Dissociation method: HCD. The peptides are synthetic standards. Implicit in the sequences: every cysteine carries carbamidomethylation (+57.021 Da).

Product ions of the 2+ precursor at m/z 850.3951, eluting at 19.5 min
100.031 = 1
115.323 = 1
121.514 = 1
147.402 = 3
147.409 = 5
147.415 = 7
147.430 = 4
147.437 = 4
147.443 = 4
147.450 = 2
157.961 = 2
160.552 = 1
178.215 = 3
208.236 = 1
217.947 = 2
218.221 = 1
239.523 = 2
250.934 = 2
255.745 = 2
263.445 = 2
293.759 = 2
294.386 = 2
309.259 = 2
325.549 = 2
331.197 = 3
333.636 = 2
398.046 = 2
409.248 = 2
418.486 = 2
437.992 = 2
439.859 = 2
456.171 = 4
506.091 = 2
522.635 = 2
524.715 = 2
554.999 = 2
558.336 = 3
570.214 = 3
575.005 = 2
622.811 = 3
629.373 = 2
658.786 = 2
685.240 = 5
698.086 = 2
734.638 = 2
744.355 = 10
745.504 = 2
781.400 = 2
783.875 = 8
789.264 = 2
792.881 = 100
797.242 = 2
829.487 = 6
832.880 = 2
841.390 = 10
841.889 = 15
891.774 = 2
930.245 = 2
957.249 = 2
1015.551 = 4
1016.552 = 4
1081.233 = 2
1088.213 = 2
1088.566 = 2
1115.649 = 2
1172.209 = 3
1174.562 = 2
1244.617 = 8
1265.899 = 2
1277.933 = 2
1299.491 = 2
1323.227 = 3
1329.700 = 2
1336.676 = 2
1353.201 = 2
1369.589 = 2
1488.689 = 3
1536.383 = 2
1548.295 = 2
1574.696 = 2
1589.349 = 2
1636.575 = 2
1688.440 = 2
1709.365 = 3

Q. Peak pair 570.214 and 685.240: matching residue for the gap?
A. A difference of 115.026 is observed; it matches aspartate (D), residue mass 115.027.

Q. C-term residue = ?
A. K, lysine.

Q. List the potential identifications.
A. DPGGEGGDGESLAARPSK
ID confidence: 99%

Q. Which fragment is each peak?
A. 792.88 y17^2, 841.89 precursor-NH3^2, 841.39 precursor-H2O^2, 744.36 y16^2, 1244.62 y13, 783.88 y17-H2O^2, 829.49 y8, 685.24 b8, 1016.55 y10 isotope, 456.17 b5, 1015.55 y10, 570.21 b7, 331.20 y3, 558.34 y5, 622.81 y13^2, 1369.59 b15, 629.37 y6

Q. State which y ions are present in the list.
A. y3, y5, y6, y8, y10, y13, y16 and y17.

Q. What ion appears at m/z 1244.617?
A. Ion: y13. m/z: 1244.617. Corresponds to the last 13 residues (GGDGESLAARPSK), charge 1+.

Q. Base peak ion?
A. m/z 792.881 represents y17^2, namely the last 17 residues (PGGEGGDGESLAARPSK), charge 2+.